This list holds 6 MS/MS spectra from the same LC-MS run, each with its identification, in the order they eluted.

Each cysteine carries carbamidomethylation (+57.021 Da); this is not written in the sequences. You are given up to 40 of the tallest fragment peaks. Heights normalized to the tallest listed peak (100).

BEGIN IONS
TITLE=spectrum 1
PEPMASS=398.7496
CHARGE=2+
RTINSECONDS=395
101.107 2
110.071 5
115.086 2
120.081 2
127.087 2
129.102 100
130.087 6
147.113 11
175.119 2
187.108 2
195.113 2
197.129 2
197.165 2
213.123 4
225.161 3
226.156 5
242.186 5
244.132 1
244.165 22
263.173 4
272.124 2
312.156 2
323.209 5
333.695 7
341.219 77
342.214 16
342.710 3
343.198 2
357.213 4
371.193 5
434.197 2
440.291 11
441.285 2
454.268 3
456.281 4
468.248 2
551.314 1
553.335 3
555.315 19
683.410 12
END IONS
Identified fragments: y1-H2O 129.102 | y3 341.219 | y2 244.165 | y5 555.315 | y6 683.410 | y1 147.113 | y4 440.291 | y6-NH3²⁺ 333.695 | y1-NH3 130.087 | y3-H2O 323.209 | b2 242.186 | y2-H2O 226.156 | b3 357.213 | b4 456.281 | b2-NH3 225.161 | b5 553.335 | int. DVP 312.156 | int. VP 197.129 | int. KDV 343.198 | Imm-K 101.107 | int. PP 195.113 | int. KD 244.132
Top hit: LKDVPPK
Match probability: 0.99
Not ruled out: none

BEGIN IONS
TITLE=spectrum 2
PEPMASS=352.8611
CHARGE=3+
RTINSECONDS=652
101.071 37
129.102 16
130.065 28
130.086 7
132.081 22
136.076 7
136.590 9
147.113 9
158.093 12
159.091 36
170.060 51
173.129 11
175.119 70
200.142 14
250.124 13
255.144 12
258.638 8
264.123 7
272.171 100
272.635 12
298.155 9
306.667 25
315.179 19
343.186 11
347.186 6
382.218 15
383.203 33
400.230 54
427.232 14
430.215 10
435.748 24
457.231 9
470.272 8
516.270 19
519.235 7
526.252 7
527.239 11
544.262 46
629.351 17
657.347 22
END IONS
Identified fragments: y2 272.171 | y1 175.119 | y3 400.230 | b4 544.262 | Imm-Q 101.071 | Imm-W 159.091 | y3-NH3 383.203 | y7²⁺ 435.748 | b5 657.347 | a4 516.270 | a5 629.351 | y3-H2O 382.218 | y7-NH3²⁺ 427.232 | y2-NH3 255.144 | y1-NH3 158.093 | b4²⁺ 272.635 | b2 343.186 | b4-NH3 527.239 | b3 457.231 | y2²⁺ 136.590 | b4-NH3²⁺ 264.123 | b4-H2O 526.252 | parent-NH3³⁺ 347.186
Top hit: WRNSLQPR
Match probability: 0.99
Not ruled out: none

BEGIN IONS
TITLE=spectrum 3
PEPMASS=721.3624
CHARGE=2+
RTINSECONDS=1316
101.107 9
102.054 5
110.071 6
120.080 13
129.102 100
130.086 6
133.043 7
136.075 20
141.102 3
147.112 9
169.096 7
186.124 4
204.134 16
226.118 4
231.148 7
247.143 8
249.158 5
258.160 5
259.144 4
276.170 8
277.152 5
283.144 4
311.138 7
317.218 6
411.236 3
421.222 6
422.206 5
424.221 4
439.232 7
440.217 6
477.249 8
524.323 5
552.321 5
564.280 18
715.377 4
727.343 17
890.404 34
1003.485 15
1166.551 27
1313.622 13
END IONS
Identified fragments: y1-H2O 129.102 | y7 890.404 | y9 1166.551 | Imm-Y 136.075 | y5 564.280 | y6 727.343 | y2 204.134 | y8 1003.485 | Imm-F 120.080 | y10 1313.622 | y1 147.112 | a1 101.107 | b2 276.170 | y4 477.249 | b3 439.232 | int. FY 311.138 | Imm-C(cam) 133.043 | y3 317.218 | b3-H2O 421.222 | y1-NH3 130.086 | int. YIY 440.217 | int. YI-CO 249.158 | a4 524.323 | b3-NH3 422.206 | b2-H2O 258.160 | b4 552.321 | int. YI 277.152 | int. FY-CO 283.144 | b5 715.377 | int. FYI 424.221 | b2-NH3 259.144 | y2-H2O 186.124 | a3 411.236
Top hit: KFYIYYSCLGK
Match probability: 0.99
Not ruled out: none

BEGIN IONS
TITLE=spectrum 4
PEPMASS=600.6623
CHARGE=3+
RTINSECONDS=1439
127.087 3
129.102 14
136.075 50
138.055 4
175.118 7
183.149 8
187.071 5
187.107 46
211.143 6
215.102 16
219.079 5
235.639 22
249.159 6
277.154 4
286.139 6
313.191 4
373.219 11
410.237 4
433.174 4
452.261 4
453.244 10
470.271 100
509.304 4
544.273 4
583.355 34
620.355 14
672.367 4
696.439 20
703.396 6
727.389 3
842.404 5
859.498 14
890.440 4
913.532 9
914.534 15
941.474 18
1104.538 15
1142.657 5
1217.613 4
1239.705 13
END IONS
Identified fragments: y4 470.271 | Imm-Y 136.075 | a2 187.107 | y5 583.355 | y4²⁺ 235.639 | y6 696.439 | b9 941.474 | b2 215.102 | b10 1104.538 | y7 859.498 | y11²⁺ 620.355 | y11 1239.705 | y3 373.219 | y4-NH3 453.244 | int. LP-CO 183.149 | y1 175.118 | int. YL-CO 249.159 | b3 286.139 | int. LP 211.143 | b8 842.404 | y10 1142.657 | int. AM(ox) 219.079 | int. KPPS 410.237 | b4 433.174 | y4-H2O 452.261 | b11 1217.613 | int. YL 277.154 | int. PPSVY 544.273
Top hit: DVAM(ox)KPPSVYLLPPTR
Match probability: 0.99
Not ruled out: none

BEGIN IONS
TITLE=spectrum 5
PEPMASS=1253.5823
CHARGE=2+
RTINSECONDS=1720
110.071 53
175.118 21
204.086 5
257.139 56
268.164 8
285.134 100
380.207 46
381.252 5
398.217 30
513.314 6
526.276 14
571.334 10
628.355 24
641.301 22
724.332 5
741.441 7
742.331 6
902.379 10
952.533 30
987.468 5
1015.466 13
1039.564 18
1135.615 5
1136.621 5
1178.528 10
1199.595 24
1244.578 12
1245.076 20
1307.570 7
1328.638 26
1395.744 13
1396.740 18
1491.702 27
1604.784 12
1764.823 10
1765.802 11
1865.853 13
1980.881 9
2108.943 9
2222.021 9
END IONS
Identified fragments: b2 285.134 | a2 257.139 | Imm-H 110.071 | b3-H2O 380.207 | y8 952.533 | b3 398.217 | y12 1491.702 | y11 1328.638 | y5 628.355 | y10 1199.595 | b5 641.301 | y1 175.118 | parent-NH3²⁺ 1245.076 | y9 1039.564 | b4 526.276 | y15 1865.853 | b8 1015.466 | y13 1604.784 | parent-H2O²⁺ 1244.578 | y14 1764.823 | y4 571.334 | b7 902.379 | b9 1178.528 | y16 1980.881 | y18 2222.021 | y17 2108.943 | int. LGP 268.164 | b10 1307.570 | y6 741.441 | b6-H2O 724.332 | a8 987.468
Top hit: HFIQDTCLYECSPNLGPWIR
Match probability: 0.99
Not ruled out: none

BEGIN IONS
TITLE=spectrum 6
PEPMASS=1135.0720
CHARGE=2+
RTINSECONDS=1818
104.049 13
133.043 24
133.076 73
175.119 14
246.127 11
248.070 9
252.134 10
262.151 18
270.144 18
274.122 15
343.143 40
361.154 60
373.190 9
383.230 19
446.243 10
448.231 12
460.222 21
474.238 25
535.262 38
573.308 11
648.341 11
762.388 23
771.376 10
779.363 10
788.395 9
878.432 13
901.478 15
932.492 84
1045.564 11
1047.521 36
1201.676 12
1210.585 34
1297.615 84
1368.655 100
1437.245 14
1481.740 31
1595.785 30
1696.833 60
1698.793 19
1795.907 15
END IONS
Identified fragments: y12 1368.655 | y11 1297.615 | y8 932.492 | y15 1696.833 | b3 361.154 | b3-H2O 343.143 | y4 535.262 | y9 1047.521 | y10 1210.585 | y13 1481.740 | y14 1595.785 | b4 474.238 | Imm-C(cam) 133.043 | y6 762.388 | int. SCLV 460.222 | y2 262.151 | int. CL 274.122 | b8 901.478 | y16 1795.907 | y1 175.119 | y3 448.231 | y5 648.341 | b5 573.308 | int. CL-CO 246.127 | b7-NH3 771.376 | a4 446.243 | b7 788.395 | int. SC 248.070 | int. CLV 373.190
Top hit: LSCLVTNLASYDGLNISWSR
Match probability: 0.99
Not ruled out: none

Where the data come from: Proteins were subjected to digestion with trypsin. Acquisition instrument: Orbitrap Exploris 480.